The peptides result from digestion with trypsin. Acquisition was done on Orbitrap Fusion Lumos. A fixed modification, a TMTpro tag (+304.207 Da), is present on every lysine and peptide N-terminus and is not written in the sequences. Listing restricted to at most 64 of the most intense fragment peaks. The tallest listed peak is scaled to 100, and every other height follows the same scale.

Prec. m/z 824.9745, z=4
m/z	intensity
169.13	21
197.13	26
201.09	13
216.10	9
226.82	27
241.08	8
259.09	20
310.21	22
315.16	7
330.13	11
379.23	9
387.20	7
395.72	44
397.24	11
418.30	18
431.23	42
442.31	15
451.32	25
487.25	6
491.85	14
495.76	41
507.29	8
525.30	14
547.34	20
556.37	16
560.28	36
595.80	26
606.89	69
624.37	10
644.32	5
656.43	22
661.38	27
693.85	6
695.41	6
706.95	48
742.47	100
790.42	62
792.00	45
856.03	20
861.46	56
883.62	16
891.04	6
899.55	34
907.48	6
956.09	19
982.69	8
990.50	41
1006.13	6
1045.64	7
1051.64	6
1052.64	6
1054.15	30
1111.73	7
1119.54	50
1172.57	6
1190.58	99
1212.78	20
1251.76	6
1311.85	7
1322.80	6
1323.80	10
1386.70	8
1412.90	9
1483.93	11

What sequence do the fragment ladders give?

At charge 4+, a precursor m/z of 824.9745 gives a neutral mass of 3295.869 Da.

For the y series, read from the C-terminus and start from water plus a proton (19.018):
y1 451.32: +432.30 = K(+304.21)
y2 883.62: +432.30 = K(+304.21)
y3 982.69: +99.07 = V
y4 1111.73: +129.04 = E
y5 1212.78: +101.05 = T
y6 1311.85: +99.07 = V
y7 1412.90: +101.05 = T
y8 1483.93: +71.03 = A
Delta mass, final y ion to intact peptide (MH+): 1812.95 = residues left unassigned

Stepping through the b ions from the N-terminus, beginning from a proton (1.007):
b1 418.30: +417.29 = L/I with the terminal +304.21
b2 547.34: +129.04 = E
b3 661.38: +114.04 = N
b4 790.42: +129.04 = E
b5 861.46: +71.04 = A
b6 990.50: +129.04 = E
b7 1119.54: +129.04 = E
b8 1190.58: +71.04 = A
b10 1386.70: +196.12 = tentatively P + V, order unknown

From b 1386.70, y 1483.93 and the neutral mass: 427.25 = residues left unassigned

Together the steps give LENEAEEA[gap 196.12][gap 427.25]ATVTEVKK, with each open stretch written as its mass. Mass does not tell L from I, so L stands for either.

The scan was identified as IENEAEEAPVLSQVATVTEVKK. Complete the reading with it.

PV accounts for the 196.12 gap (calc. 196.121).
LSQV accounts for the 427.25 gap (calc. 427.243).
Its calculated mass is 3295.870 Da, and the precursor gives 3295.869.

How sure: 0.99
Marked peaks:
y1	451.32
y2	883.62
y2++	442.31
y3	982.69
y3++	491.85
y4	1111.73
y4++	556.37
y5	1212.78
y5++	606.89
y6	1311.85
y6++	656.43
y7	1412.90
y7++	706.95
y8	1483.93
y8++	742.47
y9++	792.00
y10++	856.03
y11++	899.55
y12++	956.09
y14++	1054.15
b1	418.30
b2	547.34
b3	661.38
b4	790.42
b5	861.46
b6	990.50
b7	1119.54
b8	1190.58
b10	1386.70
y11-NH3++	891.04
y14-NH3++	1045.64
b8-H2O	1172.57
int PV-CO	169.13
int PV	197.13
int EA	201.09
int SQ	216.10
int EE-H2O	241.08
int EE	259.09
int PVL	310.21
int SQV	315.16
int EAE	330.13
int PVLS	397.24
int PVLSQ	525.30
int PVLSQV	624.37